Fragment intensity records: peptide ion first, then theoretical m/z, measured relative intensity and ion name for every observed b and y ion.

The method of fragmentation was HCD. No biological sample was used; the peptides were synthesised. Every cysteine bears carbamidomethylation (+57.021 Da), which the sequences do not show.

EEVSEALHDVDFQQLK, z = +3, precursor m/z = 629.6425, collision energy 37
147.1128 65 y1
259.0925 60 b2
260.1969 68 y2
388.2554 27 y3
516.3140 16 y4
565.2855 100 y9^2+
621.8275 24 y10^2+
657.3461 25 y11^2+
663.3824 46 y5
721.8674 9 y12^2+
765.3834 45 y13^2+
778.4094 43 y6
877.4778 48 y7
992.5048 83 y8
1129.5636 54 y9
1242.6477 14 y10

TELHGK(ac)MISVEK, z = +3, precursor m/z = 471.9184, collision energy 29
147.1128 42 y1
231.0975 36 b2
276.1554 36 y2
288.1736 3 y5^2+
354.6874 24 b6^2+
375.2238 19 y3
438.7466 3 y7^2+
462.2558 98 y4
481.2405 8 b4
520.2657 4 b9^2+
535.7868 89 y9^2+
575.3399 43 y5
592.3288 100 y10^2+
656.8501 56 y11^2+
706.3804 36 y6
708.3675 38 b6
839.4080 36 b7
876.4859 4 y7
933.5074 66 y8
1070.5663 3 y9

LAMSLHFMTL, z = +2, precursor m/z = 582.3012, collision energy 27
132.1019 28 y1
185.1284 71 b2
233.1496 59 y2
316.1689 4 b3
364.1901 2 y3
400.7098 5 b7^2+
403.2010 4 b4
466.2301 3 b8^2+
490.2406 10 y8^2+
511.2585 3 y4
516.2850 2 b5
516.7539 12 b9^2+
525.7592 2 y9^2+
648.3174 14 y5
653.3439 10 b6
761.4014 8 y6
800.4124 23 b7
848.4335 41 y7
931.4528 51 b8
979.4740 100 y8
1032.5005 32 b9
1050.5111 49 y9

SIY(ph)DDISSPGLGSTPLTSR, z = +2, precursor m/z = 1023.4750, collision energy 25
175.1190 2 y1
201.1234 2 b2
262.1510 2 y2
363.1987 3 y3
444.1530 9 b3
559.1800 8 b4
573.3355 25 y5
674.2069 25 b5
674.3832 3 y6
761.4152 3 y7
787.2910 15 b6
818.4366 24 y8
874.3230 7 b7
961.3550 7 b8
1085.5950 100 y11
1172.6270 30 y12
1228.5133 4 b11
1259.6591 48 y13

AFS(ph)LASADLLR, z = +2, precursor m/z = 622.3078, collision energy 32
175.1190 9 y1
219.1128 10 b2
288.2030 3 y2
386.1112 9 b3
401.2871 15 y3
516.3140 9 y4
587.3511 19 y5
674.3832 86 y6
745.4203 100 y7
858.5043 19 y8
1025.5027 10 y9

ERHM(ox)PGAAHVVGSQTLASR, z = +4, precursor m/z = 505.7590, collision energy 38
175.1190 32 y1
212.1086 8 b3^2+
223.6397 3 y4^2+
262.1510 20 y2
285.6263 9 b4^2+
286.1510 10 b2
333.1881 83 y3
335.1557 11 b9^3+
362.6634 9 b6^2+
368.1785 1 b10^3+
398.1819 20 b7^2+
420.2085 3 b12^3+
423.2099 28 b3
433.7005 28 b8^2+
446.2722 57 y4
502.2300 100 b9^2+
533.2753 7 y16^3+
547.3198 59 y5
551.7642 28 b10^2+
570.2453 15 b4
601.2984 10 b11^2+
629.8091 6 b12^2+
673.3251 4 b13^2+
675.3784 7 y6
737.3544 2 b14^2+
762.4105 6 y7
795.3566 8 b7
819.4319 35 y8
866.3937 47 b8
918.5003 16 y9
1003.4526 4 b9
1017.5687 5 y10

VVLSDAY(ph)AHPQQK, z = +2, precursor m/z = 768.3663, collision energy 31
147.1128 7 y1
199.1441 100 b2
275.1714 10 y2
312.2282 16 b3
399.2602 5 b4
403.2299 4 y3
476.2079 1 y7^2+
500.2827 98 y4
511.7264 14 y8^2+
514.2871 3 b5
569.2399 17 y9^2+
585.3243 1 b6
612.7559 44 y10^2+
637.3416 17 y5
669.2979 79 y11^2+
708.3787 20 y6
718.8322 17 y12^2+
828.3539 3 b7
899.3911 5 b8
951.4084 25 y7
1022.4455 29 y8
1036.4500 14 b9
1137.4724 36 y9
1224.5045 74 y10
1261.5613 3 b11
1337.5885 47 y11
1389.6199 1 b12

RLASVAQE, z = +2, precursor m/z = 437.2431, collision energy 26
148.0604 32 y1
264.1686 2 b5^2+
276.1190 11 y2
299.6872 17 b6^2+
341.2296 3 b3
347.1561 4 y3
363.7165 1 b7^2+
428.2616 11 b4
527.3300 99 b5
598.3671 100 b6
726.4257 50 b7

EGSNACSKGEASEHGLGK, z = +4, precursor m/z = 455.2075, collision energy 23
187.0713 3 b2
204.1343 1 y2
256.1530 3 y5^2+
364.1903 4 y7^2+
371.5280 7 y11^3+
374.2398 3 y4
399.7089 16 y8^2+
400.5387 27 y12^3+
453.8822 70 y13^3+
464.2302 4 y9^2+
477.5613 100 y14^3+
492.7409 30 y10^2+
511.2987 3 y5
515.5756 27 y15^3+
544.5862 15 y16^3+
563.5934 7 y17^3+
600.3044 5 y12^2+
680.3197 5 y13^2+
715.8383 4 y14^2+
727.3734 2 y7
798.4105 1 y8

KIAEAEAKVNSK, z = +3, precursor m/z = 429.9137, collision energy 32
147.1128 24 y1
234.1448 39 y2
242.1863 5 b2
288.1792 13 y5^2+
313.2234 5 b3
323.6978 45 y6^2+
348.1878 53 y3
388.2191 5 y7^2+
423.7376 50 y8^2+
442.2660 11 b4
447.2562 100 y4
488.2589 29 y9^2+
513.3031 16 b5
523.7775 79 y10^2+
571.3142 5 b11^2+
575.3511 47 y5
580.3195 26 y11^2+
642.3457 11 b6
646.3882 63 y6
713.3828 8 b7
775.4308 32 y7
846.4680 50 y8
975.5106 18 y9
1046.5476 11 y10

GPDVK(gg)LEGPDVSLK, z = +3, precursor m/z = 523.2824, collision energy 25
147.1128 5 y1
155.0815 10 b2
260.1969 2 y2
270.1085 20 b3
306.1610 6 b5^2+
329.6921 39 y6^2+
347.2289 14 y3
358.2029 34 y7^2+
362.7030 5 b6^2+
369.1768 16 b4
422.7242 3 y8^2+
427.2243 13 b7^2+
446.2973 10 y4
455.7351 8 b8^2+
479.2662 6 y9^2+
561.3243 13 y5
600.3351 29 y10^2+
611.3148 26 b5
649.8694 14 y11^2+
658.3770 44 y6
707.3828 19 y12^2+
715.3985 100 y7
724.3988 21 b6
755.9092 1 y13^2+
844.4411 36 y8
853.4414 17 b7
910.4629 10 b8
957.5251 13 y9